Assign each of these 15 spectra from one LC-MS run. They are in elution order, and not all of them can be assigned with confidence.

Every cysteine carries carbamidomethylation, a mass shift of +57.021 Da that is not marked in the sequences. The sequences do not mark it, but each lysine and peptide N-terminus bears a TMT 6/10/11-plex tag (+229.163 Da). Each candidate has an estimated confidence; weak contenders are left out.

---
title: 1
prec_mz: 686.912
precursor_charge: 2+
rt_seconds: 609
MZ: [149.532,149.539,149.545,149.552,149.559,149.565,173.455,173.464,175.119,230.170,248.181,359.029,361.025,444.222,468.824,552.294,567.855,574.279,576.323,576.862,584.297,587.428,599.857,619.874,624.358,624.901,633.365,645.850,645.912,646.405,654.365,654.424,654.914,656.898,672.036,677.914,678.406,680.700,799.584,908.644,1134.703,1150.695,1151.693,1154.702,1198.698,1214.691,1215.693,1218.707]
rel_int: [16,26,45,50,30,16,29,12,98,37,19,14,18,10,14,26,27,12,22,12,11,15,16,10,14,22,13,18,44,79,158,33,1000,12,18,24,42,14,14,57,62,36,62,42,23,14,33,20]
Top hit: KVLHM(ox)DR - 0.90
Theoretical neutral mass: 1371.8062 Da
Fragment matches: y1 175.119, tag ion 230.170, b4(2+) 468.824, b1 587.428, b6(2+) 599.857, precursor-CH4SO(2+) 654.914, precursor-H2O(2+) 677.914, precursor-NH3(2+) 678.406, b3 799.584, b6-CH4SO 1134.703, b6 1198.698

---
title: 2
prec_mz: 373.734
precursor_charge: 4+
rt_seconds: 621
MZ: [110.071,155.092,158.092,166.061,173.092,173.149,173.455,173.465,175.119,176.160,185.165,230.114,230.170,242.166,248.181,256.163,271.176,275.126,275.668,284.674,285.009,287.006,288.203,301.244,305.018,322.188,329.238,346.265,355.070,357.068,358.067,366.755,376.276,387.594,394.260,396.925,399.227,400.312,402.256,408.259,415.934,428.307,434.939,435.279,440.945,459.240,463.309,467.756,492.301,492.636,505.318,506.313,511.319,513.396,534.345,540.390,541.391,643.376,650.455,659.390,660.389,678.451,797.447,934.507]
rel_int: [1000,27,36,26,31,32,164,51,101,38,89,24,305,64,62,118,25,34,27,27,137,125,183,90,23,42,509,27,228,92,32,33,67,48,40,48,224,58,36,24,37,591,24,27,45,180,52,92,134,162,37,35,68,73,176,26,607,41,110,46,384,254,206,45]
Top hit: no reliable match

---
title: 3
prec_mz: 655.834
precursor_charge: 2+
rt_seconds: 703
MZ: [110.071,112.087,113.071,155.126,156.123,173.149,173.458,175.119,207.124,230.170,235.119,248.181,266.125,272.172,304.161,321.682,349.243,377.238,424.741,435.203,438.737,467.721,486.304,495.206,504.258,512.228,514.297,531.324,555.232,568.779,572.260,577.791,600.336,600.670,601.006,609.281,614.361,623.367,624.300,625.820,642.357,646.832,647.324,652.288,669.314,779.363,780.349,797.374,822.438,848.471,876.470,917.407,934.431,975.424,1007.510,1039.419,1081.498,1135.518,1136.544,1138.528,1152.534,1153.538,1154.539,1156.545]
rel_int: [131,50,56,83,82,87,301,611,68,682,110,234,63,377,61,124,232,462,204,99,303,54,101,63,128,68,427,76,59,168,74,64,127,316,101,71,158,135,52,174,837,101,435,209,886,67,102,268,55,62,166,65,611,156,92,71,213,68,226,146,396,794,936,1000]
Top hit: FHQPHMER - 0.99
Theoretical neutral mass: 1309.6553 Da
Protein: Kelch-like protein 10 (KLHL10, Q6JEL2)
Location: 12-19
Organism: Homo sapiens
Fragment matches: H immonium 110.071, R-NH3 immonium 112.087, y1 175.119, int PH-CO 207.124, tag ion 230.170, int PH 235.119, int HQ 266.125, y2 304.161, a1 349.243, b1 377.238, y3 435.203, b5(2+) 438.737, y7(2+) 467.721, a2 486.304, b6(2+) 504.258, b2 514.297, y4-NH3 555.232, b7(2+) 568.779, y4 572.260, a3 614.361, b3 642.357, precursor-H2O(2+) 646.832, precursor-NH3(2+) 647.324, y5-NH3 652.288, y5 669.314, y6-H2O 779.363, y6-NH3 780.349, y6 797.374, a5 848.471, b5 876.470, y7-NH3 917.407, y7 934.431, b6 1007.510, b7 1136.544

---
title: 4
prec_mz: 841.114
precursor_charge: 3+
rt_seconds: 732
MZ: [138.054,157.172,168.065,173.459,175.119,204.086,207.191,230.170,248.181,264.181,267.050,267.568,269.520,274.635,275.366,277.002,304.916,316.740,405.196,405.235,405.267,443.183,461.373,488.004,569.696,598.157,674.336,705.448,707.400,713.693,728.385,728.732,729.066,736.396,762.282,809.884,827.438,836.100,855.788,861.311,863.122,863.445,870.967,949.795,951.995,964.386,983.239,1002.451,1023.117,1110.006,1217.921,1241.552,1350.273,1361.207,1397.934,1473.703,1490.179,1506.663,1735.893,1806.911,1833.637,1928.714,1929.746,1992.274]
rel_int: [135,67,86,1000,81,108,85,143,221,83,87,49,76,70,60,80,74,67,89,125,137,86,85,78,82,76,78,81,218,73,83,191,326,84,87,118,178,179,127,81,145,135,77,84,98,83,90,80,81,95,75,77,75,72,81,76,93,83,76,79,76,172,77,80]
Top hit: no peptide assigned

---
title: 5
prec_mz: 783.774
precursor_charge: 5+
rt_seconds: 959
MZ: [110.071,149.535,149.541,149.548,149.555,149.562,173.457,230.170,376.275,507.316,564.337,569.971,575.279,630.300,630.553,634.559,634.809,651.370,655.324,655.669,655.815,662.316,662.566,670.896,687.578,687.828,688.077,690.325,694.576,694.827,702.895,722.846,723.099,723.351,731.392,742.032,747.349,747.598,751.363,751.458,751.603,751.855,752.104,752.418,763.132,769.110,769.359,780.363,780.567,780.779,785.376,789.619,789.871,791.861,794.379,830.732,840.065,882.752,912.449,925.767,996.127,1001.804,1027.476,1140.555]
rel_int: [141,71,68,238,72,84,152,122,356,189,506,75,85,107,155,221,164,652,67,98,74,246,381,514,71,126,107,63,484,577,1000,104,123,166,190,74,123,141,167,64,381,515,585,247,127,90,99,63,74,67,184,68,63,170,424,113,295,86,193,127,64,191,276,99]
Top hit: AASMSNRSDKAEEQCQEHQELDCTSGMK - 0.99
Theoretical neutral mass: 3913.8272 Da
Protein: A-kinase anchor protein 4 (AKAP4, Q5JQC9)
Location: 663-690
Organism: Homo sapiens
Fragment matches: H immonium 110.071, tag ion 230.170, y1 376.275, y2 507.316, y3 564.337, b9(2+) 575.279, y4 651.370, y10-H2O(2+) 690.325, b16(3+) 751.363, y5 752.418, precursor-NH3(5+) 780.363, precursor-NH3(5+) 13C 780.567, b17(3+) 794.379, b18(3+) 840.065, b19(3+) 882.752, y6 912.449, b20(3+) 925.767, b22(3+) 1001.804, y7 1027.476, y8 1140.555

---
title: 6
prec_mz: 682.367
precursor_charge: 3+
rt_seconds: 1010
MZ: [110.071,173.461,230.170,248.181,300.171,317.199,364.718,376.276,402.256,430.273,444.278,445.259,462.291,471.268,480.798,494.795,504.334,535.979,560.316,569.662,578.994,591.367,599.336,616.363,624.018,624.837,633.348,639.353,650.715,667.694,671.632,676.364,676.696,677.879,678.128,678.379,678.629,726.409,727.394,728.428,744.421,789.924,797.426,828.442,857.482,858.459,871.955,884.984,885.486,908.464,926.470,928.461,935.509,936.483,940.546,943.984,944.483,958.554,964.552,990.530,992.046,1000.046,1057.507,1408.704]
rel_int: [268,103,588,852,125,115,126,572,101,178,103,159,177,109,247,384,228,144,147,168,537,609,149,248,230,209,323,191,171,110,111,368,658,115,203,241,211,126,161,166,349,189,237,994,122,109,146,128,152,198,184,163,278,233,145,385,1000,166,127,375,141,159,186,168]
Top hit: KTGNEMEKEYE - 0.90
Theoretical neutral mass: 2044.0755 Da
Protein: Outer dynein arm-docking complex subunit 4 (ODAD4, Q96NG3)
Location: 662-672
Organism: Homo sapiens
Fragment matches: tag ion 230.170, b4(2+) 430.273, b5(2+) 494.795, b6(2+) 560.316, b7(2+) 624.837, precursor-H2O(3+) 676.364, precursor-NH3(3+) 676.696, y4 797.426, y5-H2O 908.464, y5 926.470, y6 1057.507

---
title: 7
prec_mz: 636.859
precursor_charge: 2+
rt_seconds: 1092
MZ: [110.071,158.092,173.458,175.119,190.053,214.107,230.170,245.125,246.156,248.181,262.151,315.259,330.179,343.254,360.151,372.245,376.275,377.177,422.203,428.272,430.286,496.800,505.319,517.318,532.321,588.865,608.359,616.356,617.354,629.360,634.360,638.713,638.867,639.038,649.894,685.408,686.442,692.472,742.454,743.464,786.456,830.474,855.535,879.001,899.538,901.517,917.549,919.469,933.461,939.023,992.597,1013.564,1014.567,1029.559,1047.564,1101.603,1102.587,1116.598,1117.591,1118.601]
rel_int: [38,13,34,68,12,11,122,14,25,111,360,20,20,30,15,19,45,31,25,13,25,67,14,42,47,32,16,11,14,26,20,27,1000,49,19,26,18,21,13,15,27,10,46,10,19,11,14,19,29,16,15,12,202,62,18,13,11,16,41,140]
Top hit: no reliable match

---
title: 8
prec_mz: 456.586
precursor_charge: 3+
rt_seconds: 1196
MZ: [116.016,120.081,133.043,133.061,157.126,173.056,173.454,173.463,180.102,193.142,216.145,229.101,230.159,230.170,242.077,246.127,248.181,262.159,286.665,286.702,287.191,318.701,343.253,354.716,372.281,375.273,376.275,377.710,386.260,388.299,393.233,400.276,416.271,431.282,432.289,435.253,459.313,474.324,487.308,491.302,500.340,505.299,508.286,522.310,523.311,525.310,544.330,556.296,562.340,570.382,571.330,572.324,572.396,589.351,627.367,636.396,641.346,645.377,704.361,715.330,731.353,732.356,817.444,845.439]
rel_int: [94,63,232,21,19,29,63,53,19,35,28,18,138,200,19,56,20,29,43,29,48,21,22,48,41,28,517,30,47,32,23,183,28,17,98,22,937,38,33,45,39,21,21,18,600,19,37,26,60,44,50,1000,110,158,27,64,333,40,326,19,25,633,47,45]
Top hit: GLGDCIM(ox)K - 0.99
Theoretical neutral mass: 1366.7354 Da
Protein: ADP/ATP translocase 4 (SLC25A31, Q9H0C2)
Location: 168-175
Organism: Homo sapiens
Fragment matches: C(cam) immonium 133.043, int GD 173.056, y2-CH4SO(2+) 230.159, tag ion 230.170, y2(2+) 262.159, y3-CH4SO(2+) 286.702, b1 287.191, y3(2+) 318.701, a2 372.281, y1 376.275, b2 400.276, precursor-CH4SO(3+) 435.253, y2-CH4SO 459.313, y2-H2O 505.299, y2 523.311, a4 544.330, b4 572.324, y3-CH4SO 572.396, y3 636.396, a5 704.361, b5 732.356, a6 817.444, b6 845.439

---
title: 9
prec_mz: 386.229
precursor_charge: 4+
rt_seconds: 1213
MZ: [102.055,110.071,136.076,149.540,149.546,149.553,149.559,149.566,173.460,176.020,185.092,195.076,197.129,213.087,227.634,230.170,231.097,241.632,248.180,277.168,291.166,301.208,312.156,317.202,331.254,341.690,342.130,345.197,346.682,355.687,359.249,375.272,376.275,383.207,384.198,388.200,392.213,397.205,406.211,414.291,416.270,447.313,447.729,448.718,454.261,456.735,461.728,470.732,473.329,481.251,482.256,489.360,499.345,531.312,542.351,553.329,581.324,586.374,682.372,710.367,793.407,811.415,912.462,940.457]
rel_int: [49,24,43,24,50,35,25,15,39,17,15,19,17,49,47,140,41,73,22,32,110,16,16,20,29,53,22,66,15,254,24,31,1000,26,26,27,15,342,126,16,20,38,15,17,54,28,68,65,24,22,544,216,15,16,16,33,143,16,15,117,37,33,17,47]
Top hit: DHVETELLK - 0.99
Theoretical neutral mass: 1540.8867 Da
Protein: Tektin-4 (TEKT4, Q8WW24)
Location: 158-166
Organism: Homo sapiens
Fragment matches: E immonium 102.055, H immonium 110.071, int ET-H2O 213.087, tag ion 230.170, int ET 231.097, b2(2+) 241.632, b3(2+) 291.166, a1 317.202, b1 345.197, b4-H2O(2+) 346.682, b4(2+) 355.687, y1-NH3 359.249, y1 376.275, b5-H2O(2+) 397.205, b5(2+) 406.211, a2 454.261, b6-H2O(2+) 461.728, b6(2+) 470.732, b2 482.256, y2 489.360, a3 553.329, b3 581.324, a4 682.372, b4 710.367, b5-H2O 793.407, b5 811.415, a6 912.462, b6 940.457

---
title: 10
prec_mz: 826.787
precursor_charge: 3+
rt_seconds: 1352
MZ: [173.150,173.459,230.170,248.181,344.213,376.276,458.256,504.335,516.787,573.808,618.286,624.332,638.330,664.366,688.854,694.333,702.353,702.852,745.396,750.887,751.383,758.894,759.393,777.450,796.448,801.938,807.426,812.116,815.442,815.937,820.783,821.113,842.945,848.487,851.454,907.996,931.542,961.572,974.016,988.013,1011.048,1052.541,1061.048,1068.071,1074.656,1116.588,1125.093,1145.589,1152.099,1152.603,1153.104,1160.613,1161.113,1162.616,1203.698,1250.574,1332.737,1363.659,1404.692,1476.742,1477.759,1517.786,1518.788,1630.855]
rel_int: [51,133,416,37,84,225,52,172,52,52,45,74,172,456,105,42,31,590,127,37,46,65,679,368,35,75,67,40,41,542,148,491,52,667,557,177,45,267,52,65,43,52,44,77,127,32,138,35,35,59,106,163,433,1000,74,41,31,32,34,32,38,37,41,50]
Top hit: NNCGKNEELIALCQK - 0.99
Theoretical neutral mass: 2477.3339 Da
Protein: Beta-defensin 106 (DEFB106A, Q8N104)
Location: 35-49
Organism: Homo sapiens
Fragment matches: tag ion 230.170, b1 344.213, y1 376.276, b2 458.256, y2 504.335, b5(2+) 516.787, b6(2+) 573.808, b3 618.286, b7(2+) 638.330, y3 664.366, b8-NH3(2+) 694.333, b8(2+) 702.852, b9-NH3(2+) 750.887, b9-NH3(2+) 13C 751.383, b9(2+) 759.393, y4 777.450, b10-NH3(2+) 807.426, b10(2+) 815.937, precursor-H2O(3+) 820.783, precursor-NH3(3+) 821.113, b11-NH3(2+) 842.945, y5 848.487, b11(2+) 851.454, b12(2+) 907.996, y6 961.572, b13(2+) 988.013, y13(2+) 1011.048, y14(2+) 1068.071, y7 1074.656, y8 1203.698, y9 1332.737, b8 1404.692, b9 1517.786, b9 13C 1518.788, b10 1630.855

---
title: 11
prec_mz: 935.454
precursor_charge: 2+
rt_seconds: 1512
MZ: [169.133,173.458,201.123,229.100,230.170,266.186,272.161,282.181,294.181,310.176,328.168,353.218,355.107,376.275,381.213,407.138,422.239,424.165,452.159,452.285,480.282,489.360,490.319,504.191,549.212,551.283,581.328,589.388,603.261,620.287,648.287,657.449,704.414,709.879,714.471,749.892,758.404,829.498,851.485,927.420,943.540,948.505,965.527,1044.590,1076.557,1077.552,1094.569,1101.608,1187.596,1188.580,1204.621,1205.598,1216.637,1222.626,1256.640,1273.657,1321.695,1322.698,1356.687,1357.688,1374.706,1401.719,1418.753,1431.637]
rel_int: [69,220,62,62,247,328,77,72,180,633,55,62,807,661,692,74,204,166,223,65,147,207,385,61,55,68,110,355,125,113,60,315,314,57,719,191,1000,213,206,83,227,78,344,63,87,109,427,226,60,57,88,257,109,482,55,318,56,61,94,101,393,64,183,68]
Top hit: not identified

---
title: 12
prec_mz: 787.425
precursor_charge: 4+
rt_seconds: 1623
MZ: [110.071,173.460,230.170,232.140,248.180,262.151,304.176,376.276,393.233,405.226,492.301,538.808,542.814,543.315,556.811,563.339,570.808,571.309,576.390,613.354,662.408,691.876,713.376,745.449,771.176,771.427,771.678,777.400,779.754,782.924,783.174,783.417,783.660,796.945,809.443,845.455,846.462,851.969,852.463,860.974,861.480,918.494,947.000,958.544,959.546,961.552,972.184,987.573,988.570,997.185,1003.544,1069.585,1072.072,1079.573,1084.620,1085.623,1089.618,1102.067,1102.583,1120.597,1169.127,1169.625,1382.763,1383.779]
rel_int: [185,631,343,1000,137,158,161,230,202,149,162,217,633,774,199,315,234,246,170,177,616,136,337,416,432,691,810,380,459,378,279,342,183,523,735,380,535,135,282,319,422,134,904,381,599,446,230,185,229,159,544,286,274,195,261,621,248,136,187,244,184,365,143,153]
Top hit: no reliable match

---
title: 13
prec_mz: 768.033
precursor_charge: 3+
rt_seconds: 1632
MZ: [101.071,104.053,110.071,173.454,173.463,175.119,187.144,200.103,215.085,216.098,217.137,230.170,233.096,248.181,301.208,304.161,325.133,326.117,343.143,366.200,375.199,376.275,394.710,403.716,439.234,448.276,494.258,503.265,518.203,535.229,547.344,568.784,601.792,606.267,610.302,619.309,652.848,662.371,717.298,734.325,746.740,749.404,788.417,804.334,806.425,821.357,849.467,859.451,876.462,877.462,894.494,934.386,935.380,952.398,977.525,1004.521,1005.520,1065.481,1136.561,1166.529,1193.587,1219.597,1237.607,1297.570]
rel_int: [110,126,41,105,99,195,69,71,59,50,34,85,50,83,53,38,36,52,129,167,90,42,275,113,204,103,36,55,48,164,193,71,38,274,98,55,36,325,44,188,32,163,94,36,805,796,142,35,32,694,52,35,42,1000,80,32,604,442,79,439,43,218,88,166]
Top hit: AFVDSGAQMTIMSQACAER - 0.99
Theoretical neutral mass: 2301.0755 Da
Fragment matches: Q immonium 101.071, M immonium 104.053, y1 175.119, int AQ 200.103, int MT-H2O 215.085, int SQ 216.098, tag ion 230.170, int MT 233.096, b1 301.208, y2 304.161, y3 375.199, b2 448.276, y4-NH3 518.203, y4 535.229, b3 547.344, y5 606.267, b4 662.371, y6-NH3 717.298, y6 734.325, b5 749.404, b6-H2O 788.417, y7-NH3 804.334, b6 806.425, y7 821.357, a7 849.467, b7-H2O 859.451, b7 877.462, y8-H2O 934.386, y8-NH3 935.380, y8 952.398, a8 977.525, b8 1005.520, y9 1065.481, b9 1136.561, y10 1166.529, b10-H2O 1219.597, b10 1237.607, y11 1297.570

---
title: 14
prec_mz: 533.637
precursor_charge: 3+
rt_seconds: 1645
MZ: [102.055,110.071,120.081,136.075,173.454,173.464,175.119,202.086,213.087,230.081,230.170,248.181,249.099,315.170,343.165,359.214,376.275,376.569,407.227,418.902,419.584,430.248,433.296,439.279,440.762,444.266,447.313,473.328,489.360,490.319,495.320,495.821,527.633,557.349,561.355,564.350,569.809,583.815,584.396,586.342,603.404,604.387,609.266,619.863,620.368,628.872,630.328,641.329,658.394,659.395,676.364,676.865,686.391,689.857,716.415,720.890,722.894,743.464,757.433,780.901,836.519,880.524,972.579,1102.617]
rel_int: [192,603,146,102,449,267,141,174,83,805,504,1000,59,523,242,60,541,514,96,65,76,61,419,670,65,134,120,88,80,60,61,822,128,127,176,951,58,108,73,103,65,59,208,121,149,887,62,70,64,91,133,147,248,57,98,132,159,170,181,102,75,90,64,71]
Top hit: not identified

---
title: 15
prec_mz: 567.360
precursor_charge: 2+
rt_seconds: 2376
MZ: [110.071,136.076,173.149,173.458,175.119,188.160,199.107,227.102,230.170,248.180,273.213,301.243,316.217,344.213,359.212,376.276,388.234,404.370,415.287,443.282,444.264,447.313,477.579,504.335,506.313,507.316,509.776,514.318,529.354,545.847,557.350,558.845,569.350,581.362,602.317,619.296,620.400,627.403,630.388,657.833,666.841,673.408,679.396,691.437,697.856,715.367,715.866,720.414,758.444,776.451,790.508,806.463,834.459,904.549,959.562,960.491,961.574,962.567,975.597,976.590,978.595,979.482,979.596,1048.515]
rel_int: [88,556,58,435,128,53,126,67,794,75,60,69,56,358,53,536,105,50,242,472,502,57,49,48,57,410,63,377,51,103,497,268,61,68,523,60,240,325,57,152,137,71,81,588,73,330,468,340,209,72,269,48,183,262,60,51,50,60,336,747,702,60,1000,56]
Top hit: AAAALMK - 0.80
Fragment matches: tag ion 230.170, a1 273.213, y1 376.276, a3 415.287, b3 443.282, y2 507.316, b4 514.318, precursor-NH3(2+) 558.845, y3 620.400, b5 627.403, y4 691.437, b6 758.444

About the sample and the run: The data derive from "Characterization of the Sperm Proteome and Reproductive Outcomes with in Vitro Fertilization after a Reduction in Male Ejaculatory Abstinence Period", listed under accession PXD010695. Taxonomy: Homo sapiens. Sample details: material: sperm from semen; clinical group: normal. The protein sample was treated with trypsin for digestion. Fragment spectra were generated by HCD and measured on Orbitrap Fusion.